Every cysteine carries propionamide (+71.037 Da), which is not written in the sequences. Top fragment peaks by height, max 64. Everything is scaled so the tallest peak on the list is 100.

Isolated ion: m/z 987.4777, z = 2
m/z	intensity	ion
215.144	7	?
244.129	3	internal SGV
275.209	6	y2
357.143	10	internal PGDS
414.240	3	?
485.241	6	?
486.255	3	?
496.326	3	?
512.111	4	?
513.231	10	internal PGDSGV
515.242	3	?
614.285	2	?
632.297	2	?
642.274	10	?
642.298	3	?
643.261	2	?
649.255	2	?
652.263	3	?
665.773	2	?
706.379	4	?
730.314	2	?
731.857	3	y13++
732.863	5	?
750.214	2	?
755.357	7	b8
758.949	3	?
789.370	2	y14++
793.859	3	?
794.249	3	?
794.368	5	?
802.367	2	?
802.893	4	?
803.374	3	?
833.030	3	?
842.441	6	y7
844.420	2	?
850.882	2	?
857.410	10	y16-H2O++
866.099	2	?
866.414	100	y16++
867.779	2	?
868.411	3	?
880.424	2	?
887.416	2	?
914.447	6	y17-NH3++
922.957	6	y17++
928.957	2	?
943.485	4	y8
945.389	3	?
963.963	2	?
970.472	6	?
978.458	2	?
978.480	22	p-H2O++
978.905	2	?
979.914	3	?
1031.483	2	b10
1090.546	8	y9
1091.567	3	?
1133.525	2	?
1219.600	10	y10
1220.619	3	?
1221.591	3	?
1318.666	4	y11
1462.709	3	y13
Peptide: ELPGDSGVEFTHDESVKK, very strong, 99%
Theoretical neutral mass: 1972.9378 Da
Intensity explained: 61%
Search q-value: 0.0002
Taxon: Homo sapiens
Residues the ladder does not order: P3-G4, S6-G7, H12-V16

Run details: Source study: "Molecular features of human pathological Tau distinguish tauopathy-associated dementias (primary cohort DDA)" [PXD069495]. The specimen is from Homo sapiens. Sample details: material: cerebral cortex; clinical group: Alzheimer disease; extract: sarkosyl-insoluble fraction. Enzymatic digestion was performed using trypsin. The experiment used timsTOF Pro as its mass spectrometer.